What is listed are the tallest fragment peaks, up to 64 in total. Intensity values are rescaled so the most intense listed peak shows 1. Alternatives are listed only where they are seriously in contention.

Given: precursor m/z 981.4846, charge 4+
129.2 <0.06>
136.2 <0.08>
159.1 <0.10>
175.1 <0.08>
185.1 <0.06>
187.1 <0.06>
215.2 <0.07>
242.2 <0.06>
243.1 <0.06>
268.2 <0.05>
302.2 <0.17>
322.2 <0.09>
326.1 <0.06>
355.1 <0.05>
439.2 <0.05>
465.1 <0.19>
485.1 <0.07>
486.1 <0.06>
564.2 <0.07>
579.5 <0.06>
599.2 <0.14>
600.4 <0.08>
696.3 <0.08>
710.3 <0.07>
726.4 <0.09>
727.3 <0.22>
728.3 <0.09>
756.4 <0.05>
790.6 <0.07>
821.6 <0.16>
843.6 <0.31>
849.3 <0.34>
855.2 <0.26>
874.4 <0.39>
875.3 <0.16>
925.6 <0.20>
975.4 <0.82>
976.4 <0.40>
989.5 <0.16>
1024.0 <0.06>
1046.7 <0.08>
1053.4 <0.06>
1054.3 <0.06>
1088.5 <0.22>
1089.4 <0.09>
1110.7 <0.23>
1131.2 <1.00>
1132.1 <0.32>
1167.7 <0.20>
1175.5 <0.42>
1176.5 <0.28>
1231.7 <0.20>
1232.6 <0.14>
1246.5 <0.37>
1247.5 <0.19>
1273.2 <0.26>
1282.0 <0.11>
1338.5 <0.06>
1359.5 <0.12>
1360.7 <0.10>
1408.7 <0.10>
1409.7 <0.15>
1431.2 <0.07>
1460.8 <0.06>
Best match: WSDGLHQAVEAKEGVEIQNENQTLASITFQNYFR - leaning / WSDGLHQAVEAKEGVQIQNENQTLASITFQNYFR selected as M+1 - doubtful
Precursor neutral mass: 3921.909 Da
Assigned peaks (best match):
* 136.2 = imm(Y)
* 159.1 = imm(W)
* 175.1 = y1
* 243.1 = y3++
* 322.2 = y2
* 485.1 = y3
* 599.2 = y4
* 696.3 = b6
* 710.3 = y5-NH3
* 726.4 = b13++
* 727.3 = y5
* 728.3 = y5 isotope
* 874.4 = y6
* 875.3 = y6 isotope
* 925.6 = b17++
* 975.4 = y7
* 976.4 = y7 isotope
* 989.5 = b18++
* 1046.7 = b19++
* 1088.5 = y8
* 1089.4 = y8 isotope
* 1175.5 = y9
* 1246.5 = y10
* 1247.5 = y10 isotope
* 1460.8 = y12

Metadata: Proteolysis: trypsin. Run on Orbitrap Fusion, fragmented with HCD. Fragment m/z values are accurate only to about 0.5.